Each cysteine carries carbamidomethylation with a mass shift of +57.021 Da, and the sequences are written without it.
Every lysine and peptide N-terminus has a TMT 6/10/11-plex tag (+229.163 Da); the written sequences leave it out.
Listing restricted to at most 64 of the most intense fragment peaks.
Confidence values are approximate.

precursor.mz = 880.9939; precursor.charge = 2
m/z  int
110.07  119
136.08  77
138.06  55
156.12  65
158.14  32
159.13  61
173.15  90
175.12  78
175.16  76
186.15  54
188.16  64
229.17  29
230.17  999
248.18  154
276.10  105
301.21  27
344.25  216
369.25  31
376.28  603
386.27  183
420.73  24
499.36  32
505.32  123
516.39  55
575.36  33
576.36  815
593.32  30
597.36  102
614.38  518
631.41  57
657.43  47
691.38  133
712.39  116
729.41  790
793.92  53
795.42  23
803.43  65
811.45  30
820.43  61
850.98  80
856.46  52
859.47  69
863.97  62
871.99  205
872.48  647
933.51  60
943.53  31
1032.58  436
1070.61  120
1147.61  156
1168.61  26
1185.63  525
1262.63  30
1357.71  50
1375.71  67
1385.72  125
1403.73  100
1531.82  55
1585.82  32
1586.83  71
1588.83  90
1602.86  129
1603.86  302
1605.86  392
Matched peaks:
| m/z | ion |
|---|---|
| 376.28 | y1 |
| 505.32 | y2 |
| 576.36 | y3 |
| 691.38 | y4 |
| 820.43 | y5 |
| 933.51 | y6 |
| 1032.58 | y7 |
| 1147.61 | y8 |
| 1262.63 | y9 |
| 1375.71 | y10 |
| 386.27 | b1 |
| 499.36 | b2 |
| 614.38 | b3 |
| 729.41 | b4 |
| 1070.61 | b7 |
| 1185.63 | b8 |
| 593.32 | b8^2 |
| 1385.72 | b10 |
| 1357.71 | y10-18 |
| 597.36 | b3-17 |
| 712.39 | b4-17 |
| 811.45 | b5-17 |
| 1168.61 | b8-17 |
| 871.99 | precursor-18^2 |
| 872.48 | precursor-17^2 |
| 230.17 | whole tag |
Best match: RLDDVLEDAEK (confidence 0.99)
PTMs: only the fixed ones
Elemental formula: C70[13C]8H131N17[15N]2O26
Calculated mass: 1759.9722 Da
Mass error: +0.6 ppm
Explained intensity: 69%
Backbone bonds with an ion: 10 of 10
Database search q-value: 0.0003
Source protein: 26S proteasome non-ATPase regulatory subunit 6 (PSMD6, A0A669EYE3)
Taxon: Oreochromis niloticus
Observed mass: 1759.973 Da

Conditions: Biological source: Oreochromis niloticus niloticus. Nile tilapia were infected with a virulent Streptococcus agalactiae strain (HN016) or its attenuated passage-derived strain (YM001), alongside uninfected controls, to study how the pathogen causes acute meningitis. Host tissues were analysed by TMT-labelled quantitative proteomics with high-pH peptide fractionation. The sample: fraction: 5. The proteins had been digested by trypsin. Acquired on Q Exactive with HCD.